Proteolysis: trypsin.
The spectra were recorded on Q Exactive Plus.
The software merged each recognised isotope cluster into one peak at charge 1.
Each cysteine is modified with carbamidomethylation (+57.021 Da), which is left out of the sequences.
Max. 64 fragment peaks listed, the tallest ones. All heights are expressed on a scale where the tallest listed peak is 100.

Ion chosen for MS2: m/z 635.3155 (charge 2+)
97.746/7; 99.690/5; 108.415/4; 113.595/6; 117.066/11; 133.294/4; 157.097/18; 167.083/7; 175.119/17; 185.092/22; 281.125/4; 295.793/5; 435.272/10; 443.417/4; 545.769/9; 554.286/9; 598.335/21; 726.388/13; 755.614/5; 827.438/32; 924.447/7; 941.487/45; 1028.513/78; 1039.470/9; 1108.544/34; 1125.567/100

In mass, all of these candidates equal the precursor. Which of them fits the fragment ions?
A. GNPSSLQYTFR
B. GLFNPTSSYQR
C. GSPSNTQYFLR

C; GSPSNTQYFLR.

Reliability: very high
Fragment assignments: 117.07: a2; 157.10: internal-SP-CO; 167.08: internal-SP-H2O; 175.12: y1; 185.09: internal-SP; 435.27: y3; 554.29: y9-H2O++; 598.34: y4; 726.39: y5; 827.44: y6; 924.45: y7-NH3; 941.49: y7; 1028.51: y8; 1108.54: y9-NH3; 1125.57: y9